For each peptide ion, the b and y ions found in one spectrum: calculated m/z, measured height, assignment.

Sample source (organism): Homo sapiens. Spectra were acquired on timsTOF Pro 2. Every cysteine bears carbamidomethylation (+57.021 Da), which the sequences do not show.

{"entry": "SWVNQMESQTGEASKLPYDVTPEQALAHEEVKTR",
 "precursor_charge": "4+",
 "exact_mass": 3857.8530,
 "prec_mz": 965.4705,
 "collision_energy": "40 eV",
 "peakList": {"274.119": [67, "b2"],"373.187": [61, "b3"],"404.262": [89, "y3"],"487.230": [62, "b4"],"503.330": [100, "y4"],"615.289": [58, "b5"],"632.373": [61, "y5"],"641.349": [54, "y11++"],"746.329": [54, "b6"],"754.397": [67, "y13++"],"898.474": [30, "y7"],"969.511": [13, "y8"],"993.500": [54, "y17++"],"1042.026": [100, "y18++"],"1098.568": [14, "y19++"],"1153.632": [13, "y10"],"1191.510": [16, "b10"],"1377.574": [34, "b12"],"1507.786": [57, "y13"]}}

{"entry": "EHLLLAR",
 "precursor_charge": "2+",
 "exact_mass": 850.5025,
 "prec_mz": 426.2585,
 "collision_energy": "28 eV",
 "peakList": {"246.156": [4, "y2"],"267.109": [18, "b2"],"359.240": [15, "y3"],"380.193": [13, "b3"],"472.324": [92, "y4"],"493.277": [5, "b4"],"585.408": [100, "y5"],"606.361": [3, "b5"],"677.398": [2, "b6"],"722.467": [5, "y6"]}}

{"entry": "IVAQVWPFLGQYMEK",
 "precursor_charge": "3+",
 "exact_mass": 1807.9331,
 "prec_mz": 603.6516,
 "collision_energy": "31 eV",
 "peakList": {"407.196": [17, "y3"],"511.324": [41, "b5"],"556.776": [100, "y9++"],"697.403": [17, "b6"],"1298.624": [39, "y10"]}}

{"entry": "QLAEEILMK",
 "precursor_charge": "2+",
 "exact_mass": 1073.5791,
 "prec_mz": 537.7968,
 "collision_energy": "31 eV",
 "peakList": {"278.153": [30, "y2"],"391.237": [30, "y3"],"504.321": [70, "y4"],"633.364": [64, "y5"],"762.407": [100, "y6"],"833.444": [38, "y7"]}}

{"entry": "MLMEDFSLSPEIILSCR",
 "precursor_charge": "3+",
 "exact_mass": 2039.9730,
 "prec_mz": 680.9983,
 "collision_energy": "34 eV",
 "peakList": {"335.150": [45, "y2"],"422.182": [33, "y3"],"494.268": [77, "y8++"],"505.215": [100, "b4"],"535.266": [75, "y4"],"648.350": [56, "y5"],"761.434": [53, "y6"],"854.342": [43, "b7"],"890.476": [21, "y7"],"987.529": [18, "y8"],"1054.458": [42, "b9"],"1274.677": [43, "y11"],"1280.554": [11, "b11"]}}

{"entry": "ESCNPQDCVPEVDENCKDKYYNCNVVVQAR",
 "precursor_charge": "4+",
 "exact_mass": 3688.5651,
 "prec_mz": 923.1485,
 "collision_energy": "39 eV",
 "peakList": {"473.250": [100, "y8++"],"473.283": [82, "y4"],"491.155": [19, "b4"],"572.352": [60, "y5"],"671.420": [52, "y6"],"716.267": [66, "b6"],"814.896": [52, "y13++"],"945.493": [15, "y8"],"1059.536": [42, "y9"],"1187.549": [19, "y19++"],"1222.600": [67, "y10"],"1300.597": [63, "y21++"],"1350.131": [15, "y22++"]}}

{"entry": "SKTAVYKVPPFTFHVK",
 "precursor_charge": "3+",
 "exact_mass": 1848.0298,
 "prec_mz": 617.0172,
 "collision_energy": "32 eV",
 "peakList": {"317.182": [33, "b3"],"383.240": [23, "y3"],"388.219": [50, "b4"],"389.727": [27, "b7++"],"438.242": [100, "y7++"],"486.769": [98, "y8++"],"487.287": [63, "b5"],"530.309": [41, "y4"],"600.350": [22, "y10++"],"631.356": [90, "y5"],"650.351": [23, "b6"],"660.372": [25, "b12++"],"731.416": [22, "y12++"],"778.425": [32, "y6"],"778.446": [19, "b7"],"875.477": [38, "y7"],"877.514": [20, "b8"],"972.530": [33, "y8"],"974.567": [10, "b9"]}}

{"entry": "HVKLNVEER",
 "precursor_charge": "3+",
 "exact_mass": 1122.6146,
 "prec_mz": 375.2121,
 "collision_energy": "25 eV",
 "peakList": {"237.135": [30, "b2"],"304.162": [13, "y2"],"433.204": [100, "y3"],"478.314": [13, "b4"],"532.273": [48, "y4"],"592.357": [27, "b5"],"646.315": [6, "y5"],"759.400": [8, "y6"],"887.495": [6, "y7"]}}

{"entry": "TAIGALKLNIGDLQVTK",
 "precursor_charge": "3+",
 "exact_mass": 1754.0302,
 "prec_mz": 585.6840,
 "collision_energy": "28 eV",
 "peakList": {"475.287": [38, "y4"],"588.372": [39, "y5"],"614.867": [60, "y11++"],"671.409": [11, "y12++"],"706.927": [40, "y13++"],"735.438": [60, "y14++"],"754.446": [100, "b15++"],"760.420": [45, "y7"],"791.980": [74, "y15++"],"827.499": [21, "y16++"],"987.547": [9, "y9"],"1100.631": [21, "y10"],"1228.726": [36, "y11"]}}